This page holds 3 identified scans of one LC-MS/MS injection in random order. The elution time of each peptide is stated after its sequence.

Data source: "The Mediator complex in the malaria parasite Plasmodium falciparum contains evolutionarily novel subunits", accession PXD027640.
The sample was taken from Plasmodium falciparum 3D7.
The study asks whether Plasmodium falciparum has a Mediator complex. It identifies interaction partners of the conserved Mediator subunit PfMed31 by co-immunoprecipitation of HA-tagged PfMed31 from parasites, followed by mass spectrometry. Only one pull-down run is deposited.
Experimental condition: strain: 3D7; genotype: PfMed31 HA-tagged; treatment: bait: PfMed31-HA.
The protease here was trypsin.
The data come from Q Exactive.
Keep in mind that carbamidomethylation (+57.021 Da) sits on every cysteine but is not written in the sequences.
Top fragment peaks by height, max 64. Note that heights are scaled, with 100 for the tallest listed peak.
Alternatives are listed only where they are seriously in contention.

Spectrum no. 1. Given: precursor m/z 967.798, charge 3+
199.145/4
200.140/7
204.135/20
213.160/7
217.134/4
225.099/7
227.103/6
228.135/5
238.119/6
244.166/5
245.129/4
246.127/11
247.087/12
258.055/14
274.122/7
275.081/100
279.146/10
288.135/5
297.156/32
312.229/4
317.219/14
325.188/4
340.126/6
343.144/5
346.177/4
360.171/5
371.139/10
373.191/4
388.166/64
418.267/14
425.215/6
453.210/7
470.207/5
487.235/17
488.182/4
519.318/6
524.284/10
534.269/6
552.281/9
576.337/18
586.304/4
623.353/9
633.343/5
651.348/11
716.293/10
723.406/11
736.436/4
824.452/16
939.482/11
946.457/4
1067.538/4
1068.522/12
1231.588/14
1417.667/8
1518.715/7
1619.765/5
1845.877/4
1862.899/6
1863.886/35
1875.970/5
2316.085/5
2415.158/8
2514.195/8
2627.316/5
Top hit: NCIVVIDSHPFTTWYEN(deam)TFGTTLGK
Confidence: 99%
Identified fragments:
199.145/4 "VV internal"
200.140/7 "unknown"
204.135/20 "y2"
213.160/7 "IV internal"
217.134/4 "PF-CO internal"
225.099/7 "SH internal"
227.103/6 "unknown"
228.135/5 "unknown"
238.119/6 "unknown"
244.166/5 "unknown"
245.129/4 "PF internal"
246.127/11 "CI-CO internal"
247.087/12 "a2"
258.055/14 "b2-NH3"
274.122/7 "CI internal"
275.081/100 "b2"
279.146/10 "unknown"
288.135/5 "TW internal"
297.156/32 "unknown"
312.229/4 "IVV internal"
317.219/14 "y3"
325.188/4 "unknown"
340.126/6 "DSH internal"
343.144/5 "unknown"
346.177/4 "PFT internal"
360.171/5 "a3"
371.139/10 "b3-NH3"
373.191/4 "CIV internal"
388.166/64 "b3"
418.267/14 "y4"
425.215/6 "unknown"
453.210/7 "IDSH internal"
470.207/5 "b4-NH3"
487.235/17 "b4"
488.182/4 "unknown"
519.318/6 "y5"
524.284/10 "unknown"
534.269/6 "unknown"
552.281/9 "unknown"
576.337/18 "y6"
586.304/4 "b5"
623.353/9 "unknown"
633.343/5 "unknown"
651.348/11 "unknown"
716.293/10 "unknown"
723.406/11 "y7"
736.436/4 "unknown"
824.452/16 "y8"
939.482/11 "y9"
946.457/4 "unknown"
1067.538/4 "unknown"
1068.522/12 "y10"
1231.588/14 "y11"
1417.667/8 "y12"
1518.715/7 "y13"
1619.765/5 "y14"
1845.877/4 "y16-H2O"
1862.899/6 "unknown"
1863.886/35 "y16"
1875.970/5 "unknown"
2316.085/5 "y20"
2415.158/8 "y21"
2514.195/8 "unknown"
2627.316/5 "y23"
Retention time: 47.6 min

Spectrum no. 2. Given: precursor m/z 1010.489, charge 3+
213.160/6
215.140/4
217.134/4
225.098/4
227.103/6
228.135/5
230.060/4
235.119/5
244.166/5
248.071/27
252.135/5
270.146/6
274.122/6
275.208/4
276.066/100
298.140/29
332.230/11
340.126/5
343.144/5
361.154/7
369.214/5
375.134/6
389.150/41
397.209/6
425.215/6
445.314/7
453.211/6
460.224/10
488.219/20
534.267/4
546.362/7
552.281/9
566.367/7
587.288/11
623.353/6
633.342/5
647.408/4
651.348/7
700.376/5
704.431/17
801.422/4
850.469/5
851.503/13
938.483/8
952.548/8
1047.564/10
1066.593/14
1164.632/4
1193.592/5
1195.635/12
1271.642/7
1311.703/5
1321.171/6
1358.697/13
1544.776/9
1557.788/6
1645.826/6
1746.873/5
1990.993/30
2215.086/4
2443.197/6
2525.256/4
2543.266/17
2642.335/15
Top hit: N(deam)CIVVIDSHPFTTWYENTFGTTLGKK
Confidence: 99%
Identified fragments:
213.160/6 "IV internal"
215.140/4 "TL internal"
217.134/4 "unknown"
225.098/4 "SH internal"
227.103/6 "unknown"
228.135/5 "unknown"
230.060/4 "unknown"
235.119/5 "HP internal"
244.166/5 "unknown"
248.071/27 "a2"
252.135/5 "unknown"
270.146/6 "unknown"
274.122/6 "CI internal"
275.208/4 "y2"
276.066/100 "b2"
298.140/29 "unknown"
332.230/11 "y3"
340.126/5 "DSH internal"
343.144/5 "unknown"
361.154/7 "a3"
369.214/5 "unknown"
375.134/6 "unknown"
389.150/41 "b3"
397.209/6 "unknown"
425.215/6 "unknown"
445.314/7 "y4"
453.211/6 "IDSH internal"
460.224/10 "a4"
488.219/20 "b4"
534.267/4 "unknown"
546.362/7 "y5"
552.281/9 "unknown"
566.367/7 "unknown"
587.288/11 "b5"
623.353/6 "unknown"
633.342/5 "unknown"
647.408/4 "y6"
651.348/7 "unknown"
700.376/5 "b6"
704.431/17 "y7"
801.422/4 "unknown"
850.469/5 "unknown"
851.503/13 "y8"
938.483/8 "unknown"
952.548/8 "y9"
1047.564/10 "unknown"
1066.593/14 "y10"
1164.632/4 "unknown"
1193.592/5 "unknown"
1195.635/12 "y11"
1271.642/7 "y22 2+"
1311.703/5 "unknown"
1321.171/6 "y23 2+"
1358.697/13 "y12"
1544.776/9 "y13"
1557.788/6 "unknown"
1645.826/6 "y14"
1746.873/5 "y15"
1990.993/30 "y17"
2215.086/4 "y19"
2443.197/6 "y21"
2525.256/4 "y22-NH3"
2543.266/17 "unknown"
2642.335/15 "unknown"
Retention time: 46.9 min

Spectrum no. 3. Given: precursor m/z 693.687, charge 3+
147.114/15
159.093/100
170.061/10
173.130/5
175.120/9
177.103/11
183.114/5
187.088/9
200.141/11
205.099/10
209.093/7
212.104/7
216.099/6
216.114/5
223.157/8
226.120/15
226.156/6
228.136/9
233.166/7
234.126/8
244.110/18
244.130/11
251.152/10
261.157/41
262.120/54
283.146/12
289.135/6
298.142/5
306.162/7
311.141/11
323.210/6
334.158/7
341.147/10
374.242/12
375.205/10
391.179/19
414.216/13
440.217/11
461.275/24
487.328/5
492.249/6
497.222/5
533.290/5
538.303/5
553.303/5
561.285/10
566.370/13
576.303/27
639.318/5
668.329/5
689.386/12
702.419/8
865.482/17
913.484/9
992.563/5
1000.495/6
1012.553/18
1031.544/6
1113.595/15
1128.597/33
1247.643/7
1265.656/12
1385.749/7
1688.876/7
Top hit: FGWFYIHPNEVIN(deam)SINK
Confidence: 90%
Identified fragments:
147.114/15 "y1"
159.093/100 "Imm-W"
170.061/10 "unknown"
173.130/5 "unknown"
175.120/9 "unknown"
177.103/11 "a2"
183.114/5 "unknown"
187.088/9 "b2-H2O"
200.141/11 "IN-CO internal"
205.099/10 "b2"
209.093/7 "unknown"
212.104/7 "PN internal"
216.099/6 "unknown"
216.114/5 "GW-CO internal"
223.157/8 "IH-CO internal"
226.120/15 "unknown"
226.156/6 "unknown"
228.136/9 "IN internal"
233.166/7 "unknown"
234.126/8 "unknown"
244.110/18 "GW internal"
244.130/11 "y2-NH3"
251.152/10 "IH internal"
261.157/41 "y2"
262.120/54 "unknown"
283.146/12 "FY-CO internal"
289.135/6 "unknown"
298.142/5 "unknown"
306.162/7 "WF-CO internal"
311.141/11 "FY internal"
323.210/6 "unknown"
334.158/7 "WF internal"
341.147/10 "PNE internal"
374.242/12 "y3"
375.205/10 "unknown"
391.179/19 "b3"
414.216/13 "YIH internal"
440.217/11 "PNEV internal"
461.275/24 "y4"
487.328/5 "unknown"
492.249/6 "unknown"
497.222/5 "WFY internal"
533.290/5 "unknown"
538.303/5 "unknown"
553.303/5 "PNEVI internal"
561.285/10 "FYIH internal"
566.370/13 "unknown"
576.303/27 "y5"
639.318/5 "unknown"
668.329/5 "PNEVIN(deam) internal"
689.386/12 "y6"
702.419/8 "unknown"
865.482/17 "unknown"
913.484/9 "unknown"
992.563/5 "unknown"
1000.495/6 "unknown"
1012.553/18 "unknown"
1031.544/6 "y9"
1113.595/15 "unknown"
1128.597/33 "y10"
1247.643/7 "y11-H2O"
1265.656/12 "y11"
1385.749/7 "unknown"
1688.876/7 "y14"
Retention time: 42.5 min